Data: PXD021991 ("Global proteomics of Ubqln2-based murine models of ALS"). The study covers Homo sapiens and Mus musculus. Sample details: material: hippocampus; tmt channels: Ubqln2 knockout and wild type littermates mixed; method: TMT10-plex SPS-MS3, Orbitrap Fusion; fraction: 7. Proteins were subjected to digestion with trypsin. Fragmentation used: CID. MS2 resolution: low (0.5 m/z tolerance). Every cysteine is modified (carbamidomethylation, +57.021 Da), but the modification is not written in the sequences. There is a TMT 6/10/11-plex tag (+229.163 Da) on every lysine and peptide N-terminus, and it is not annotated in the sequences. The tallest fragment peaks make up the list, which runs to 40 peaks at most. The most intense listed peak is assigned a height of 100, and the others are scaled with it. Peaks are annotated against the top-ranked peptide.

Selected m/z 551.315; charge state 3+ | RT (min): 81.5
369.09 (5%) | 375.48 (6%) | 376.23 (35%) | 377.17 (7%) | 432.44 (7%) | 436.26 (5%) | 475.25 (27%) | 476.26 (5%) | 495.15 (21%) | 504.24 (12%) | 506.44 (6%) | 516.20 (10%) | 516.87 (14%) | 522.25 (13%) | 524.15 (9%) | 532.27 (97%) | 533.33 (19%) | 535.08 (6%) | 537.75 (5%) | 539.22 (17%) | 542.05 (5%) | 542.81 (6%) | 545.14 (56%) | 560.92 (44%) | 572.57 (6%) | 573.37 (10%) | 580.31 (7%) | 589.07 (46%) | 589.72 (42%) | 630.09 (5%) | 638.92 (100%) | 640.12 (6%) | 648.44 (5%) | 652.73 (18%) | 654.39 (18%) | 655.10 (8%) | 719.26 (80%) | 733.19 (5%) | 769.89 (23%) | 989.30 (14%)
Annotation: 376.23 = y(1) | 377.17 = y(1) M+1 | 475.25 = y(2) | 476.26 = y(2) M+1 | 495.15 = b(9)-H2O++ | 504.24 = b(9)++ | 524.15 = y(9)++ | 532.27 = y(3) | 533.33 = y(3) M+1 | 545.14 = p-H2O+++ | 560.92 = b(10)++ | 580.31 = b(11)-H2O++ | 589.07 = b(11)++ | 638.92 = b(12)++ | 654.39 = y(12)++
Proposed sequence: DSSSSGLGSIGVK, probability 0.99
Mods: only the fixed ones
Monoisotopic mass: 1650.9194 Da
Intensity explained: 61%
Backbone bonds with an ion: 6 of 12
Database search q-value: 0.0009
From protein: Splicing factor, arginine/serine-rich 19 (Scaf1, Q5U4C3)
Residues: 800-812
Organism: Mus musculus
Precursor neutral mass: 1650.923 Da
Order not fixed by the main ion series: S5-S9